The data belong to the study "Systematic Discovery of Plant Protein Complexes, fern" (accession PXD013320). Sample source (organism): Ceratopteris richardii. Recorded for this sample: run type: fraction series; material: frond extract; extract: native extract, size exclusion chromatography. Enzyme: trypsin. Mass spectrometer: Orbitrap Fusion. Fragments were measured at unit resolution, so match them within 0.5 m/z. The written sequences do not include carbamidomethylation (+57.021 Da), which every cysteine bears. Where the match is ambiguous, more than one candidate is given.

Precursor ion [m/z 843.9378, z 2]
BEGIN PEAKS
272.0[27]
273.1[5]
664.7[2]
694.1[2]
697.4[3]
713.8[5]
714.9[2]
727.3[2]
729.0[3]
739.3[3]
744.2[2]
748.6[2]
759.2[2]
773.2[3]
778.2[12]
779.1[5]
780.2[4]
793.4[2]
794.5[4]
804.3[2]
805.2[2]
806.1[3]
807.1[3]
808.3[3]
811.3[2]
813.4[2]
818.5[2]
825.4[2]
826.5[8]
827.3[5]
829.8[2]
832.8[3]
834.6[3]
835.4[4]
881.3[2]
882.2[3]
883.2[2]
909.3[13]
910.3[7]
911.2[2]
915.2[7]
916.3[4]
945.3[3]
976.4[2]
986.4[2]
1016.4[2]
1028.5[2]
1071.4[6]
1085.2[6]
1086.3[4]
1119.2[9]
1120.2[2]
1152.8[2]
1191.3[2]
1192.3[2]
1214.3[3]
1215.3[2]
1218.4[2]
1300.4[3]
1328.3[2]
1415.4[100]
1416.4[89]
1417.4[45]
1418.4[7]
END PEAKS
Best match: IFVIEGLHPMYDPR
Estimated confidence: 0.99
Not ruled out: none
PTMs: none
Molecular formula: C79H119N19O20S
Explained intensity: 63%
Backbone bonds with an ion: 7 of 13
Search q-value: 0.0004
Source protein: Phosphoribulokinase (KP509_27G016700, A0A8T2RE54)
Organism: Ceratopteris richardii
Measured neutral mass: 1685.861 Da
Order not fixed by the main ion series: I1-F2, V3-I4, G6-L7, P9-Y11, P13-R14
Assigned peaks: 272.0 (y2), 713.8 (y12++), 778.2 (y6), 779.1 (y6 isotope), 881.3 (a8), 909.3 (b8), 910.3 (b8 isotope), 915.2 (y7), 916.3 (y7 isotope), 1085.2 (y9), 1086.3 (y9 isotope), 1119.2 (b10-H2O), 1120.2 (b10-H2O isotope), 1214.3 (y10), 1215.3 (y10 isotope), 1300.4 (b11), 1415.4 (b12), 1416.4 (b12 isotope)